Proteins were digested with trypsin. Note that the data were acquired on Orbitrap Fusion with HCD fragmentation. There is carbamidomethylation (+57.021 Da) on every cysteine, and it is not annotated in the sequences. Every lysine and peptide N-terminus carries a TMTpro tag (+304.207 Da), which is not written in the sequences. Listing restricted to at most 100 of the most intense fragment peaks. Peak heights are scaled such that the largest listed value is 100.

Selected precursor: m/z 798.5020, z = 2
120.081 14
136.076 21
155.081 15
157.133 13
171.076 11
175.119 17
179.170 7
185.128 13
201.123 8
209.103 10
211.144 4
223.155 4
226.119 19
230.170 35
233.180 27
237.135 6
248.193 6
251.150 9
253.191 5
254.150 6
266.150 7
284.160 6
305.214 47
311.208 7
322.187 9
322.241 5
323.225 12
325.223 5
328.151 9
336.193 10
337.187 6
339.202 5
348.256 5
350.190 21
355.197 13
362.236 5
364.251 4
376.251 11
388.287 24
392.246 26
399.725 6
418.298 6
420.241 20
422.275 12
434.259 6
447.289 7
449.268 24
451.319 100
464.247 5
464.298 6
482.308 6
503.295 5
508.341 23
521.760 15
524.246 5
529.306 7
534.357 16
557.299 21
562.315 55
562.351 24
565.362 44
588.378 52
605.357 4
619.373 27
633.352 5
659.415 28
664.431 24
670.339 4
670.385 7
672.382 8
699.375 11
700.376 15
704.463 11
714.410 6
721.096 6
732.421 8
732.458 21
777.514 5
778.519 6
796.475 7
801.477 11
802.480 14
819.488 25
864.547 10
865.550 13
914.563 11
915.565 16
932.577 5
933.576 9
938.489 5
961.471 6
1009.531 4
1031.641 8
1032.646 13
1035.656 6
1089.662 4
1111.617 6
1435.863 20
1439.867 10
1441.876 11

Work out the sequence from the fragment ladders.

From precursor m/z 798.5020 and charge 2+, the neutral mass comes to 1594.989 Da.

y ions read from the C-terminal end; the starting point is water plus a proton (19.018):
y1 451.319: +432.301 = K(+304.21)
y2 508.341: +57.022 = G
y3 565.362: +57.021 = G
y4 664.431: +99.069 = V
y5 777.514: +113.083 = L/I
y6 864.547: +87.033 = S
Spacing between the final y ion and MH+: 731.45 = an unread stretch

The b series goes from the N-terminus, and its starting value is a proton (1.007):
b1 392.246: +391.239 = S with the terminal +304.21
b2 449.268: +57.022 = G
b3 562.351: +113.083 = L/I
b4 619.373: +57.022 = G
b5 732.458: +113.085 = L/I
b6 819.488: +87.030 = S
b7 932.577: +113.089 = L/I
b8 1031.641: +99.064 = V
How far from the last b ion to MH+ minus water? 546.35 = a gap, perhaps K(+304.21) + N

matched_peptide = SGLGLSIVGGK; calculated_mass = 1594.990 Da. The steps do not tell L from I, so the letters chosen there are not shown by the ladders.

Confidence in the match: very strong
What each peak is: 305.214: intact tag, 364.251: a1+, 392.246: b1+, 449.268: b2+, 451.319: y1+, 508.341: y2+, 534.357: a3+, 562.351: b3+, 565.362: y3+, 619.373: b4+, 664.431: y4+, 704.463: a5+, 732.458: b5+, 777.514: y5+, 801.477: b6-H2O+, 819.488: b6+, 864.547: y6+, 914.563: b7-H2O+, 932.577: b7+, 1031.641: b8+